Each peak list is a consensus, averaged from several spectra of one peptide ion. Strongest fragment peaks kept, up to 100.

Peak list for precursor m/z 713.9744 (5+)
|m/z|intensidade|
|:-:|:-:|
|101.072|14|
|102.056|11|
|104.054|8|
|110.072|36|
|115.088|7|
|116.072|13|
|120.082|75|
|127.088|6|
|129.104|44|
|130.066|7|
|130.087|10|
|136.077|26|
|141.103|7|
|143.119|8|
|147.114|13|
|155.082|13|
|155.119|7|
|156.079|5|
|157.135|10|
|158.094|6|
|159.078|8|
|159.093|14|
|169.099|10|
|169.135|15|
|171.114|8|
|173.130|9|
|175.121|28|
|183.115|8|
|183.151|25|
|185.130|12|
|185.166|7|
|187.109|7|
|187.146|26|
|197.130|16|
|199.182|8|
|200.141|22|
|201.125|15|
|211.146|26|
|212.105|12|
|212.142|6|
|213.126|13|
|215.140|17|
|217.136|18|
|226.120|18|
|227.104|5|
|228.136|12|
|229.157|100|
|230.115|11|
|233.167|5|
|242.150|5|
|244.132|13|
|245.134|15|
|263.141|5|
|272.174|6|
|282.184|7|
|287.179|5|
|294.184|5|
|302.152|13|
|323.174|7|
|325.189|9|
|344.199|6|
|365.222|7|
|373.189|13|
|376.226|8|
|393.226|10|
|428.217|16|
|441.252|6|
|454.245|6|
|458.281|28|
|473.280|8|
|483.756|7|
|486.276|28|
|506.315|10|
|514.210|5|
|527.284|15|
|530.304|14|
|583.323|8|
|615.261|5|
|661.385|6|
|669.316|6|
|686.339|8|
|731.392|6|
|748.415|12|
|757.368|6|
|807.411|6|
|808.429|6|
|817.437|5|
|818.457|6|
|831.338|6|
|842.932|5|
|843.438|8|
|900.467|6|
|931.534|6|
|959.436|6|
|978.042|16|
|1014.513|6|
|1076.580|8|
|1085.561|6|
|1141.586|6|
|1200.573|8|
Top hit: MRDPDSEKPLNATGVPSEVRPLVESLNQLFAR - fairly confident, 90%
Mods: none
Backbone bonds with an ion: 8 of 31
From protein: Sensor protein QseC (qseC, P40719)
Position in protein: 198-229
Order not shown by the fragments: M1-D5, S6-E7, P9-V15, P16-L26, N27-Q28, F30-A31
Assigned peaks: 101.07 = immonium Q | 102.06 = immonium E | 104.05 = immonium M | 120.08 = immonium F | 158.09 = y1-NH3 | 175.12 = y1 | 393.23 = y3 | 506.32 = y4 | 615.26 = b5 | 669.32 = b12-NH3++ | 731.39 = y6-NH3 | 748.42 = y6 | 831.34 = b7 | 959.44 = b8 | 978.04 = y17++

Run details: Taxonomy: Escherichia coli. For these spectra the fragmentation method was HCD.